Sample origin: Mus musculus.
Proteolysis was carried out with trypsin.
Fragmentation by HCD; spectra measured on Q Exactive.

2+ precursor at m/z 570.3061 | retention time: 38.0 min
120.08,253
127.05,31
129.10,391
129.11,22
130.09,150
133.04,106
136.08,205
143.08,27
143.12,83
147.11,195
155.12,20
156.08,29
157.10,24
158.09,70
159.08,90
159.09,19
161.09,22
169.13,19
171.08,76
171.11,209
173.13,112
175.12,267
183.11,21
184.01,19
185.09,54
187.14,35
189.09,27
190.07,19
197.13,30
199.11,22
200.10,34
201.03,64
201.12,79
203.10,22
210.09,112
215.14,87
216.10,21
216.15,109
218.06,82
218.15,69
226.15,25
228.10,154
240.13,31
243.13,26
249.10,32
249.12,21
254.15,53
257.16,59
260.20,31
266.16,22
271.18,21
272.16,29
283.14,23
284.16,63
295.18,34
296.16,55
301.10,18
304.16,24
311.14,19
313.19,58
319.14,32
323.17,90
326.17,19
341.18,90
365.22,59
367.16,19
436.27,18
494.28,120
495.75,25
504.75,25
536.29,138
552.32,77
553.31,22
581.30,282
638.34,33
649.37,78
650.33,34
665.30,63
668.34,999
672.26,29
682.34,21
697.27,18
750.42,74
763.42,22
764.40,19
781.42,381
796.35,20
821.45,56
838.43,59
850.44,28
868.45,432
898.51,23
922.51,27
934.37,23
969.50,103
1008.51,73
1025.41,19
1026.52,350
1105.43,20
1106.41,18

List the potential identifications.
LGTSLSSGYVR - very strong

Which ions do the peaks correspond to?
[(129.11, "Imm-R"), (136.08, "Imm-Y"), (143.12, "a(2)"), (158.09, "y(1)-NH3"), (159.08, "internal GT"), (161.09, "internal TS-CO"), (171.08, "internal TS-H2O"), (171.11, "b(2)"), (173.13, "internal SL-CO"), (175.12, "y(1)"), (183.11, "internal SL-H2O"), (189.09, "internal TS"), (201.12, "internal SL"), (254.15, "b(3)-H2O"), (257.16, "y(2)-NH3"), (272.16, "b(3)"), (341.18, "b(4)-H2O"), (581.30, "y(5)"), (650.33, "y(6)-H2O"), (668.34, "y(6)"), (763.42, "y(7)-H2O"), (764.40, "y(7)-NH3"), (781.42, "y(7)"), (850.44, "y(8)-H2O"), (868.45, "y(8)"), (969.50, "y(9)"), (1008.51, "y(10)-H2O"), (1026.52, "y(10)")]
Apparently also in the isolation window: GC(+57.02)TATLGNFAK (2+, m/z 570.28): y(1) 147.11, b(2) 218.06, y(2) 218.15, y(3) 365.22, y(5) 536.29, y(6) 649.37, y(7) 750.42, y(8) 821.45